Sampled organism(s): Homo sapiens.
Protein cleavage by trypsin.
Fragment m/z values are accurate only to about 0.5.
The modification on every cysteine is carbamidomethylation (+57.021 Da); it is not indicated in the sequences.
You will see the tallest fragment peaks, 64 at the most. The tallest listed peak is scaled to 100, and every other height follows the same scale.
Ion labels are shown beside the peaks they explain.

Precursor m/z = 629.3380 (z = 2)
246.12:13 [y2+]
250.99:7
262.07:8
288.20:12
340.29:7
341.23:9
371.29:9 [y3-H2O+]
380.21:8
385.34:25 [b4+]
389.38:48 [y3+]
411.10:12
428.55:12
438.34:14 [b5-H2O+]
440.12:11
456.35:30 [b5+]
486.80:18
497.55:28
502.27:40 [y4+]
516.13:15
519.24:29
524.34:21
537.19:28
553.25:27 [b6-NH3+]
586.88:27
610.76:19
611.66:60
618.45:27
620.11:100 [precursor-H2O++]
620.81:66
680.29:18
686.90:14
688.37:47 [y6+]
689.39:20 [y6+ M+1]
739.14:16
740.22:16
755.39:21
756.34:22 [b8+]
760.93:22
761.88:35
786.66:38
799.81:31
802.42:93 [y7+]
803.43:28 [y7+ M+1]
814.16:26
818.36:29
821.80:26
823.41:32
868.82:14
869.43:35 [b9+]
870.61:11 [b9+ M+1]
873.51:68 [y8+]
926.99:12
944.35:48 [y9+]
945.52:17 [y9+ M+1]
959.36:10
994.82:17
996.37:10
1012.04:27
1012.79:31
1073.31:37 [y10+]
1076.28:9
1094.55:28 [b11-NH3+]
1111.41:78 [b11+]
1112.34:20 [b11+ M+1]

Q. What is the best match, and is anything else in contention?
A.
1. ALEAANGELE(+14.02)VK 90%

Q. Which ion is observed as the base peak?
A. m/z 620.11, ion precursor-H2O++, the whole peptide after loss of water.

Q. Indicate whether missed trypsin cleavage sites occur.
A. Zero missed sites.